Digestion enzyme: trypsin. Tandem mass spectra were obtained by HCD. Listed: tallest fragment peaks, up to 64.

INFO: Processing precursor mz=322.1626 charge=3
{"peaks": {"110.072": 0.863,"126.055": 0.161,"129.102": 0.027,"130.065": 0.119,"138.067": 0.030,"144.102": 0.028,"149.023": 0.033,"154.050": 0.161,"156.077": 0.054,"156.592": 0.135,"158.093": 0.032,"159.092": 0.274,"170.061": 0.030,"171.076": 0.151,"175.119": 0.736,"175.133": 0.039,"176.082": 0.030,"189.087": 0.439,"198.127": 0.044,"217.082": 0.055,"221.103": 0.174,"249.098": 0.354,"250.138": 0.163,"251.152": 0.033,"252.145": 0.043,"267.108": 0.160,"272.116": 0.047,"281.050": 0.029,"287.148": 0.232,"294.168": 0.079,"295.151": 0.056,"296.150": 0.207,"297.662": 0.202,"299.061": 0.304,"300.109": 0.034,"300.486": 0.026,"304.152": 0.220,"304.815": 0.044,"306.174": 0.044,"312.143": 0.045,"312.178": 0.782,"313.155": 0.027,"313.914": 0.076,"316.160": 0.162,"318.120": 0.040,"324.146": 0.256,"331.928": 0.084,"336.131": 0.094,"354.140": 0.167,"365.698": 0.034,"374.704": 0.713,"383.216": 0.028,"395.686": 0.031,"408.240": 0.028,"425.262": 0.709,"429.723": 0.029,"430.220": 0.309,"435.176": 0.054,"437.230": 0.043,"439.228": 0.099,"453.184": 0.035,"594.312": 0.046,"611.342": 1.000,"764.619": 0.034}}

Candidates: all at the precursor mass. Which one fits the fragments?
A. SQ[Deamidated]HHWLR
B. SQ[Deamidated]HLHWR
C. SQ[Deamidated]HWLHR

Option: C; peptide: SQ[Deamidated]HWLHR. Match counts for b and y ions: 8 for A, 8 for B and 11 for C.

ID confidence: confident
Peak assignments:
175.119,y1
312.178,y2
156.592,y2^2
425.262,y3
611.342,y4
306.174,y4^2
374.704,y5^2
250.138,y5^3
439.228,y6^2
217.082,b2
354.140,b3
395.686,b6^2
158.093,y1-NH3
294.168,y2-H2O
295.151,y2-NH3
408.240,y3-NH3
594.312,y4-NH3
297.662,y4-NH3^2
336.131,b3-H2O
189.087,a2
316.160,parent-H2O^3
251.152,int LH
267.108,int Q[Deamidated]H
296.150,int HW-CO
324.146,int HW
437.230,int HWL
110.072,imm. H
159.092,imm. W